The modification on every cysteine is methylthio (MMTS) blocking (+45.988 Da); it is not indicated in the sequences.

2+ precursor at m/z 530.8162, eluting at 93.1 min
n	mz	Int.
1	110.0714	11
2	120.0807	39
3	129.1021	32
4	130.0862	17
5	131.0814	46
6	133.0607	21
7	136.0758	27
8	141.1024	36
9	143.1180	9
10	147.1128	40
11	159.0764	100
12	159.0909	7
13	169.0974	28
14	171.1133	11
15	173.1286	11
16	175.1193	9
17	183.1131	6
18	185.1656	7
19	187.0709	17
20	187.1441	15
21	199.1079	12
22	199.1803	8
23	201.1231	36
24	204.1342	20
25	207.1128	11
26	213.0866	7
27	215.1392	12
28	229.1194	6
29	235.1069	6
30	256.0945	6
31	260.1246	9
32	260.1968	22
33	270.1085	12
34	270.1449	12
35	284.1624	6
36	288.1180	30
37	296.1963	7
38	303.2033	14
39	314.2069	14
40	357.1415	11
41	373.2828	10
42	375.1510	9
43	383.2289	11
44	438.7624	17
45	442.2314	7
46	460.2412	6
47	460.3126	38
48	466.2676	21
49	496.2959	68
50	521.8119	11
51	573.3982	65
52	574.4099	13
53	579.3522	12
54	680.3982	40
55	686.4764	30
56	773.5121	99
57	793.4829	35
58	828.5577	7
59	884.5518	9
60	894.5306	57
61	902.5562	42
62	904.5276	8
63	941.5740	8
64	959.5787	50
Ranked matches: {"TGESILSLLK": 0.99}
Elemental formula: C47H85N11O16
Cleavages seen: 9 of 9
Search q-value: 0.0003
Protein: Dol-P-Man:Man(5)GlcNAc(2)-PP-Dol alpha-1,3-mannosyltransferase (Alg3, F1M8K7)
Species: Rattus norvegicus
Fragment matches:
129.1021: y1-H2O
130.0862: y1-NH3
131.0814: a2
147.1128: y1
159.0764: b2
173.1286: int. SI-CO
183.1131: int. SI-H2O
187.0709: int. GE
201.1231: int. SI
260.1246: a3
260.1968: y2
270.1085: b3-H2O
288.1180: b3
296.1963: int. SIL-H2O
314.2069: int. SIL
357.1415: b4-H2O
373.2828: y3
375.1510: b4
460.3126: y4
521.8119: prec-H2O^2
573.3982: y5
686.4764: y6
773.5121: y7
884.5518: y8-H2O
902.5562: y8
941.5740: y9-H2O
959.5787: y9

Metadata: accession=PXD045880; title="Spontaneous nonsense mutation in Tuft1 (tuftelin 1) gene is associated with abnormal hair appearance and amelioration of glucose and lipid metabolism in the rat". The biological material was derived from Rattus norvegicus. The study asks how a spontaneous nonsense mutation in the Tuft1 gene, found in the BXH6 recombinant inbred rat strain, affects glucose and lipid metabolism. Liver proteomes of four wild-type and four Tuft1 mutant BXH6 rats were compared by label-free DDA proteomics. Sample conditions: strain: BXH6 recombinant inbred; material: liver; genotype: wild type. The proteins had been digested by trypsin. Acquisition: HCD on Orbitrap Exploris 480.